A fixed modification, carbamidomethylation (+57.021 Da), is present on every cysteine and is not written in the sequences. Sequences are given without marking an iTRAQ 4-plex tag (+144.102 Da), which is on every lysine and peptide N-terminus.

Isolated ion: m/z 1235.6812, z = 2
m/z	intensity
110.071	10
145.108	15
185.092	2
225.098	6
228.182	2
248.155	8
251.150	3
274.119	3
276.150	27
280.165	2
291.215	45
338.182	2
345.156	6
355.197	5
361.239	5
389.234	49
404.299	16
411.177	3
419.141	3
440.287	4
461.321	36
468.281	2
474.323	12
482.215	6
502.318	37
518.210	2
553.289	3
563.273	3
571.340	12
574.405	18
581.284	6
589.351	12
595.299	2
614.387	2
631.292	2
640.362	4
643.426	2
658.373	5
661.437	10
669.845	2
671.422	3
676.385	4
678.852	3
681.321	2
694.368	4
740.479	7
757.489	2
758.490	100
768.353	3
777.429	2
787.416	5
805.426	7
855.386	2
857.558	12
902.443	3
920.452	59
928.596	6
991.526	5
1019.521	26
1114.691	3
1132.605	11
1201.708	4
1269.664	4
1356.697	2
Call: MLISSEDVLHSWAVPSLGLK, probability 0.99
Mods: only the fixed ones; Molecular formula: C107[13C]6H184N26[15N]2O31S; Theoretical neutral mass: 2469.3545 Da; Residues the ladder does not order: none
Ions assigned:
ion	m/z
y1+ +K	291.215
y2+ +L	404.299
y3+ +G	461.321
y4+ +L	574.405
y5+ +S	661.437
y6+ +P	758.490
y7+ +V	857.558
y8+ +A	928.596
y10+ +SW	1201.708
b1+ +M	276.150
b2+ +L	389.234
b3+ +I	502.318
b4+ +S	589.351
b5+ +S	676.385
b6+ +E	805.426
b7+ +D	920.452
b8+ +V	1019.521
b9+ +L	1132.605
b10+ +H	1269.664
b11+ +S	1356.697
b11++	678.852
y5-H2O+	643.426
y6-H2O+	740.479
b4-H2O+	571.340
b5-H2O+	658.373
b6-H2O+	787.416
b7-H2O+	902.443
b11-H2O++	669.845
a1+	248.155
a2+	361.239
a3+	474.323
a6+	777.429
a8+	991.526
internal PS	185.092
internal HS	225.098
internal LH	251.150
internal SW	274.119
internal LHS	338.182
internal SWA	345.156
internal AVPS	355.197
internal HSW	411.177
internal SSED	419.141
internal PSLGL	468.281
internal HSWA	482.215
imm. H	110.071
tag ion	145.108

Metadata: Organism(s): Mus musculus. Experimental condition: material: sperm; itraq mix: Cmtm4 knockout and wild type. The proteins underwent trypsin digestion. Spectra from Q Exactive.